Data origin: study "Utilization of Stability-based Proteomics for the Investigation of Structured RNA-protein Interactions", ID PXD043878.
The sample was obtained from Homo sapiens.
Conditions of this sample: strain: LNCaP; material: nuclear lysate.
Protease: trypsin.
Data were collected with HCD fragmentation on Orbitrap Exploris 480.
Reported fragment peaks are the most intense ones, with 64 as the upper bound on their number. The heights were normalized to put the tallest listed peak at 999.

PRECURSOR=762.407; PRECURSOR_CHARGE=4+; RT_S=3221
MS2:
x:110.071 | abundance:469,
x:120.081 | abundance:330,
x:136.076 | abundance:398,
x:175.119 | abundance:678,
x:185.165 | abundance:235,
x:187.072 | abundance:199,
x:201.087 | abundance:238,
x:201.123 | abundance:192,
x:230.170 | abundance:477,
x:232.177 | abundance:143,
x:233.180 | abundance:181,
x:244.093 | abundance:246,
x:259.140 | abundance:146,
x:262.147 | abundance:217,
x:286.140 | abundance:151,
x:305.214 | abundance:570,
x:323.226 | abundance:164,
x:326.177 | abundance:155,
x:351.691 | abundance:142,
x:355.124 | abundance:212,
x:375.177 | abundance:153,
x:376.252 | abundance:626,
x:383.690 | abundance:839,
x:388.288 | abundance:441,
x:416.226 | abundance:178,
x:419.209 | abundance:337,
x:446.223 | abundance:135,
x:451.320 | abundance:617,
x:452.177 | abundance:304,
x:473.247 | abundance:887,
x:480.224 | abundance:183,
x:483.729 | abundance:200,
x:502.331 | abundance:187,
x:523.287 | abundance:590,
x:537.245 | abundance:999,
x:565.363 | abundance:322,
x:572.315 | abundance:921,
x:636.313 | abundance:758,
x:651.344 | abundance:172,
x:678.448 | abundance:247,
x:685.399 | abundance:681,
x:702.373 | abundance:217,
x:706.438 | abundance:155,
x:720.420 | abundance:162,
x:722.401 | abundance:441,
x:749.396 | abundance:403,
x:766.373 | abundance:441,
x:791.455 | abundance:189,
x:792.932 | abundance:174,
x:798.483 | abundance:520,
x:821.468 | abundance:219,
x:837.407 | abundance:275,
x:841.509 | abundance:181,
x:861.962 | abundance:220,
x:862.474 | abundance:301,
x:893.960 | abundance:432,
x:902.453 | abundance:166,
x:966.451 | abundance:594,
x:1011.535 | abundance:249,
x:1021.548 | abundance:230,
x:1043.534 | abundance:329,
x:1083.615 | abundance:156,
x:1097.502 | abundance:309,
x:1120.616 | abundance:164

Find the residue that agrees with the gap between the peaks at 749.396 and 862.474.
gap=113.078; residue=leucine or isoleucine (L/I); residue mass=113.084

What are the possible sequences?
(tmtpro)-AM(ox)QDAEVSK(tmtpro)SDIGEVILVGGM(ox)TR
Confidence: high
Other contenders: none in contention

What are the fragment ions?
175.119 is y1 +R, 480.224 is y4 +GM(ox)T, 537.245 is y5 +G, 636.313 is y6 +V, 749.396 is y7 +L, 862.474 is y8 +I, 376.252 is b1 +(tmtpro)-A, 523.287 is b2 +M(ox), 651.344 is b3 +Q, 766.373 is b4 +D, 837.407 is b5 +A, 966.451 is b6 +E, 792.932 is b9++ +VSK(tmtpro), 893.960 is b11++ +SD, 1043.534 is b14++ +IGE, 259.140 is y2-NH3, 416.226 is y4-CH4SO, 473.247 is y5-CH4SO, 572.315 is y6-CH4SO, 685.399 is y7-CH4SO, 798.483 is y8-CH4SO, 1083.615 is y11-CH4SO, 702.373 is b4-CH4SO, 902.453 is b6-CH4SO, 286.140 is DIG internal, 706.438 is VSK(tmtpro)S internal, 722.401 is SK(tmtpro)SD internal, 305.214 is intact tag

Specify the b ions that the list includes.
b1, b2, b3, b4, b5, b6, b9, b11 and b14.

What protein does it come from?
Stress-70 protein, mitochondrial (HSPA9, P38646), residues 369 to 391.